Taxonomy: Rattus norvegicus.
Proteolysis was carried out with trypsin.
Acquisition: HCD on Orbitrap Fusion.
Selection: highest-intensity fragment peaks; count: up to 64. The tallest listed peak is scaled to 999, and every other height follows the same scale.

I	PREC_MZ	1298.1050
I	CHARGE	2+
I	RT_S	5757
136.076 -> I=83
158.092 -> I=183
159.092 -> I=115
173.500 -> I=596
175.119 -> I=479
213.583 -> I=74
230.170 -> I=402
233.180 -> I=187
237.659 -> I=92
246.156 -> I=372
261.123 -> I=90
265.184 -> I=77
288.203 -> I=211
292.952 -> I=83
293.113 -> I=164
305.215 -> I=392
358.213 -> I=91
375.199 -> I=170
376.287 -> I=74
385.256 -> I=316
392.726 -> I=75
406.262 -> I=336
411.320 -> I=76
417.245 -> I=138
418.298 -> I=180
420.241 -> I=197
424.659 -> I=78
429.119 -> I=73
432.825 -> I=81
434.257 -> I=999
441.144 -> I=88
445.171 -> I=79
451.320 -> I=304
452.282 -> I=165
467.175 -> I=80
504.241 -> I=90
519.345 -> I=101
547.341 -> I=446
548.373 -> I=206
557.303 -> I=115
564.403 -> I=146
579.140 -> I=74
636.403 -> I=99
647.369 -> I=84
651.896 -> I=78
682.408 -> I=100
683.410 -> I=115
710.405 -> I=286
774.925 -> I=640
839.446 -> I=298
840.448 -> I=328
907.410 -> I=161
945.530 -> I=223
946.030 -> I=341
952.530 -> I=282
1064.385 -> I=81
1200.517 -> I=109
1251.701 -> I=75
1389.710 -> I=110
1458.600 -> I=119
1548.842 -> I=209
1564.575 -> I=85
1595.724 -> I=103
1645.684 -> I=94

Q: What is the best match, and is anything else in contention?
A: (tmtpro)-ELYELWEEYETQSSEEAR
Assignment confidence: secure, 99%
Other possibilities: none

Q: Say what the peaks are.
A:
ion	m/z
Imm-Y	136.076
y1-NH3	158.092
Imm-W	159.092
y1	175.119
y2	246.156
whole tag	305.215
y3	375.199
a1	406.262
b1	434.257
int(WEE)	445.171
y4	504.241
a2	519.345
b2	547.341
a3	682.408
b3	710.405
b4	839.446
y8	907.410
b5	952.530

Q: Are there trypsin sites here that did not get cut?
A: No, none.

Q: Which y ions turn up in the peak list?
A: y1, y2, y3, y4 and y8.

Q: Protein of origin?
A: 5'-deoxynucleotidase HDDC2 (Hddc2, A0ABK0L4Q4), residues 115 to 132.